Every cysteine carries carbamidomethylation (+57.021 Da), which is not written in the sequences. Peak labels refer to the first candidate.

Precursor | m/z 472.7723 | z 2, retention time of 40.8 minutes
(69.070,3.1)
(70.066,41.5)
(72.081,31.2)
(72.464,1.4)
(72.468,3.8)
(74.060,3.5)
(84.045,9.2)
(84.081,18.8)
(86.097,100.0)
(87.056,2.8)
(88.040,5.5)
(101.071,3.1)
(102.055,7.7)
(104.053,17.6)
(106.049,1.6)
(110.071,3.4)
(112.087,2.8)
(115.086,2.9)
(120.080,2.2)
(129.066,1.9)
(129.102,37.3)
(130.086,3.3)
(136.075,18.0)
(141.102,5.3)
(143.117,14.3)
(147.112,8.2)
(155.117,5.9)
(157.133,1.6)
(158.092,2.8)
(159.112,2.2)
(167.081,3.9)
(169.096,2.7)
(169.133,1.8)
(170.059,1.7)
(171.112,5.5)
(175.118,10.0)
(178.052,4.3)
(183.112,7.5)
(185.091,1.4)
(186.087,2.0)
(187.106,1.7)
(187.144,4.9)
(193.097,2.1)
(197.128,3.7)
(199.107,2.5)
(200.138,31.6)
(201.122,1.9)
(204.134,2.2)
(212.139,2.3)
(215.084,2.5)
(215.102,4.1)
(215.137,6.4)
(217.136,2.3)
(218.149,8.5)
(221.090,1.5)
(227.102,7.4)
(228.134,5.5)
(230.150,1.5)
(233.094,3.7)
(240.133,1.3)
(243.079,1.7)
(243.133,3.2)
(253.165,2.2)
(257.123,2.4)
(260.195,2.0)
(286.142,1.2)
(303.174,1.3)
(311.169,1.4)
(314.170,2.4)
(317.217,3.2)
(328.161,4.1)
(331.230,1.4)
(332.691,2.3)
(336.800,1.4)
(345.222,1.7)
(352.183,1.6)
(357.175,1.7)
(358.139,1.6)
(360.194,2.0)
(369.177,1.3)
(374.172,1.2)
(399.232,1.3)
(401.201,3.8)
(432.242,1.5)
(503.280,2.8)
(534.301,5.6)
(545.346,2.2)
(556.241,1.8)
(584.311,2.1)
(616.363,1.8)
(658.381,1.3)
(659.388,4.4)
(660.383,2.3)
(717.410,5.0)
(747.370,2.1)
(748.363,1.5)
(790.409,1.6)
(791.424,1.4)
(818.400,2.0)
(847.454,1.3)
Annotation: y1 +K (147.112) | y2 +A (218.149) | y3 +V (317.217) | y4 +D (432.242) | y5 +A (503.280) | y6 +I (616.363) | y7 +T (717.410) | b2 +NI (228.134) | y1-H2O (129.102) | y1-NH3 (130.086) | y2-NH3 (201.122) | b3-H2O (311.169) | a1 (87.056) | a2 (200.138) | internal-ADVA (357.175) | internal-TIAD (401.201) | imm V (72.081) | imm T (74.060) | imm K-NH3 (84.081) | imm L/I (86.097) | imm D (88.040)
Likeliest peptide: NITIADVAK
Estimated probability: 0.99
PTMs: none | Monoisotopic mass: 943.5338 Da | Precursor mass error: -4.0 ppm | Intensity explained: 47% | Bonds covered: 7 of 8 | Protein's organism: Nitrospira moscoviensis | Observed mass: 943.530 Da | Order not shown by the fragments: N1-I2

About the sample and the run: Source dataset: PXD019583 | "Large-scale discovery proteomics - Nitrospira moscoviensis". Organism: Nitrospira moscoviensis. Sample conditions: run type: fraction series; strain: M-1; genome: NZ_CP011801.1; material: cells; medium: NOB mineral salts medium with nitrite; setting: membrane bioreactor, steady state; extract: soluble protein fraction, high pH reversed-phase fractionated; fraction: high pH fraction 3. The proteins had been digested by trypsin. Mass spectrometer used: Q Exactive.